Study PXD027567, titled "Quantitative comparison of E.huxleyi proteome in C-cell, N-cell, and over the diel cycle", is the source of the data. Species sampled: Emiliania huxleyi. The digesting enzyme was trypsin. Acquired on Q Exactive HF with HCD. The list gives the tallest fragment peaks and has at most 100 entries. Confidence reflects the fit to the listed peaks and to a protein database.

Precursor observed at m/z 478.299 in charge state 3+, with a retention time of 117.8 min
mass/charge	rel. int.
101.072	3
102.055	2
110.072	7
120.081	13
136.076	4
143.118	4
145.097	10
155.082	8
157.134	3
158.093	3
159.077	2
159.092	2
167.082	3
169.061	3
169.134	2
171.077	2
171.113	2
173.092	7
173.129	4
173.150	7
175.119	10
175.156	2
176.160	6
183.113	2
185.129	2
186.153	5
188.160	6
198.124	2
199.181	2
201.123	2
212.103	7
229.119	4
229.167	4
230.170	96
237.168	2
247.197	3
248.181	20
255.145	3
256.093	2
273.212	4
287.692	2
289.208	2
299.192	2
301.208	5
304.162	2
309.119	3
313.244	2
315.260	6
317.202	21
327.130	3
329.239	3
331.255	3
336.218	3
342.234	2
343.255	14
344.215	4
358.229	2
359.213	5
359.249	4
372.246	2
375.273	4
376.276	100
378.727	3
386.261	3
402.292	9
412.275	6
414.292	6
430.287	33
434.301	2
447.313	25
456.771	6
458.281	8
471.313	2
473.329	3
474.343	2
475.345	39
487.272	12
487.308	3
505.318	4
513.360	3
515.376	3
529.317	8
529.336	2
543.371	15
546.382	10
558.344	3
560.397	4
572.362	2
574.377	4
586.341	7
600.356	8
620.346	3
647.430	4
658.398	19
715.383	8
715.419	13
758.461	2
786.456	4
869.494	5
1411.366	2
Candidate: (tmt)-SIIDGATAVK(tmt)
Confidence in the match: near certain, 99%
Lower-ranked matches: none
Mods: a TMT 6/10/11-plex tag on the N-terminus and a TMT 6/10/11-plex tag on K10 | Chemical formula: C58[13C]8H115N13[15N]2O19 | Bond coverage: 9 of 9 | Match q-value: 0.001 | From protein: SHOCT domain-containing protein (EHUX00137_LOCUS9999, A0A7S3RXI7) | Location: 32-41 | Precursor neutral mass: 1431.875 Da | Order not fixed by the main ion series: none
Fragment matches: y1 376.276; tag ion 230.170; y2 475.345; b2 430.287; b1 317.202; b4 658.398; b3 543.371; b5 715.419; y3 546.382; a2 402.292; b2-18 412.275; b7-18 869.494; b6 786.456; y1-17 359.249; y4 647.430; a3 515.376; a1 289.208; y6-17 758.461